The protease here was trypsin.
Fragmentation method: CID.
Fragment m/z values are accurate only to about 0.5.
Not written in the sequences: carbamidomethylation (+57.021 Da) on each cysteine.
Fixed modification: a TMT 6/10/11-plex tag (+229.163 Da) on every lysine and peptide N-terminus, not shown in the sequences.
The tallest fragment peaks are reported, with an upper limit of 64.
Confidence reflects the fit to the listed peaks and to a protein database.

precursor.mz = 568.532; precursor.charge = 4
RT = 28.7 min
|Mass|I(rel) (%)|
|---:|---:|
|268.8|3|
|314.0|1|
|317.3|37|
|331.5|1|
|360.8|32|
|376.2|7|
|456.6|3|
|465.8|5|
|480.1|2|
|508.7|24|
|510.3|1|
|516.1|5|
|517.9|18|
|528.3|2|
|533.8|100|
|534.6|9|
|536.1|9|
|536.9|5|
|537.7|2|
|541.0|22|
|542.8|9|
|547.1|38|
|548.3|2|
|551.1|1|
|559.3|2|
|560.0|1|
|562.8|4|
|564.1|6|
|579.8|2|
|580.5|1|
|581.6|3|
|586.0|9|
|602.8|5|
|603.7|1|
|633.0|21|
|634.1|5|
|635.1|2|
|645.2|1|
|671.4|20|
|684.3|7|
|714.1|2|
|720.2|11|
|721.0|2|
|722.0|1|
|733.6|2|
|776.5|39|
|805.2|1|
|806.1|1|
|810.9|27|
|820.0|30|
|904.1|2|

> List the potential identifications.
1) NGDECVYHHPISPCK (confidence 99%)

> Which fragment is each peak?
776.5 -> b11 2+, 547.1 -> b12 3+, 317.3 -> y3 2+, 360.8 -> y4 2+, 820.0 -> b12 2+, 810.9 -> b12-H2O 2+, 633.0 -> y3, 671.4 -> b9 2+, 517.9 -> b11 3+ or y2-H2O, 720.2 -> y4, 542.8 -> y11 3+, 536.1 -> y2, 586.0 -> y12 3+, 684.3 -> y9 2+, 376.2 -> y1, 564.1 -> precursor-H2O 4+, 516.1 -> b3, 465.8 -> y6 2+, 634.1 -> y3 isotope, 721.0 -> y4 isotope, 904.1 -> b6

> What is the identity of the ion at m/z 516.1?
m/z 516.1 is due to b3, that is, the first 3 residues (NGD), charge 1+.